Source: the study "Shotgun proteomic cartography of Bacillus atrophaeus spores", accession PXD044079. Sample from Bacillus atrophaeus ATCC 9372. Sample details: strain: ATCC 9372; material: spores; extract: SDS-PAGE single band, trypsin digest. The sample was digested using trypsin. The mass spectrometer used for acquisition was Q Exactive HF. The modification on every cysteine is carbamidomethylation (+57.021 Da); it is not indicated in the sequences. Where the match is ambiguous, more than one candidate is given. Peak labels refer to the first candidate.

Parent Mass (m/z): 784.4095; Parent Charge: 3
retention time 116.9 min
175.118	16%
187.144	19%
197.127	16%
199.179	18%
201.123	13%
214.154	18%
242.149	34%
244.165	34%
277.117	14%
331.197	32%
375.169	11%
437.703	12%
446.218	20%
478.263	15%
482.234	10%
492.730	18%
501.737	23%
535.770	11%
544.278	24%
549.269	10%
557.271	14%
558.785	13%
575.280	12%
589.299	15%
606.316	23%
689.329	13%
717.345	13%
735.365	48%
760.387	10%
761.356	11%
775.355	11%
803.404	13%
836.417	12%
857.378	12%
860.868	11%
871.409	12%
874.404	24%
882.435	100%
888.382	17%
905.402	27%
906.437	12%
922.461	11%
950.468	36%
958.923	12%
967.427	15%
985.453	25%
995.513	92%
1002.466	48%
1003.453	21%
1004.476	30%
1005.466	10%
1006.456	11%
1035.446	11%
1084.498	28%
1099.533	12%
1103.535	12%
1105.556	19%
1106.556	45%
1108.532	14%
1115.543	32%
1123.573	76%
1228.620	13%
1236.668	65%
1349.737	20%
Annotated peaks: y2 +PK 244.165 | y3 +S 331.197 | y4 +F 478.263 | y5 +Q 606.316 | y6 +E 735.365 | y7 +F 882.435 | y8 +L 995.513 | y9 +Q 1123.573 | y10 +I 1236.668 | y11 +I 1349.737 | b3 +MDK 375.169 | b5 +TV 575.280 | b6 +N 689.329 | b8 +GQ 874.404 | b8^2 437.703 | b9 +Q 1002.466 | b9^2 501.737 | b10 +I 1115.543 | b11 +I 1228.620 | y5-17 589.299 | y6-18 717.345 | y9-18 1105.556 | y9-17 1106.556 | b5-18 557.271 | b8-17 857.378 | b9-17 985.453 | b9-18^2 492.730 | b10-18^2 549.269 | TV internal 201.123 | QI-28 internal 214.154 | QI internal 242.149 | FE internal 277.117
Interpretation: MDKTVNGQQIIQLFEQFSPK [0.99]
Chemical formula: C105H167N27O32S; Monoisotopic mass: 2350.1991 Da; Precursor mass error: +3.2 ppm; Bonds covered: 14 of 19; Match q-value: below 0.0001; Source protein: GTP cyclohydrolase 1 type 2 homolog (BATR1942_10895, A0ABM5LZ70); Residues whose order the peaks leave open: M1-K3, T4-V5, G7-Q8, P19-K20